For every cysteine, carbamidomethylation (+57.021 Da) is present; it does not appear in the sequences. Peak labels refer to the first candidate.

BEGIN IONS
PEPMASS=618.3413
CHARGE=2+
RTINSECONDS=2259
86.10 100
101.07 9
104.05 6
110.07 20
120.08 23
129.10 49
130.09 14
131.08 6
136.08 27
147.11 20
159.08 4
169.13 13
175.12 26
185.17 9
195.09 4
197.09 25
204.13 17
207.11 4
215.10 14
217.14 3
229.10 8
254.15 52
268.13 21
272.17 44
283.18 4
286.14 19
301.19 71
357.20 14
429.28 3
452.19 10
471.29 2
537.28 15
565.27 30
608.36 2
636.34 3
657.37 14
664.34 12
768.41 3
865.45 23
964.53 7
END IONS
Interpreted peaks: 86.10 (imm(L/I)), 110.07 (imm(H)), 129.10 (y1-H2O), 130.09 (y1-NH3), 131.08 (a2), 147.11 (y1), 159.08 (b2), 195.09 (internal HG), 204.13 (y2), 254.15 (b3-H2O), 268.13 (internal VGE-H2O), 283.18 (y3-H2O), 286.14 (internal VGE), 301.19 (y3), 471.29 (y5), 608.36 (y6), 865.45 (y9), 964.53 (y10)
Matches: {"GTLVGEAHGLPGK": "very strong"}
Formula: C54H90N16O17
Error: +0.9 ppm
Intensity explained: 58%
Bond coverage: 8 of 12
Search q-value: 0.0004
Observed mass: 1234.668 Da
Stretches of unproven order: G1-T2, G5-A7, G9-L10

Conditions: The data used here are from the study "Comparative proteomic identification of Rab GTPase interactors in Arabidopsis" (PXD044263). organism=Arabidopsis thaliana. Peptides were produced with trypsin as the protease. The instrument was Q Exactive.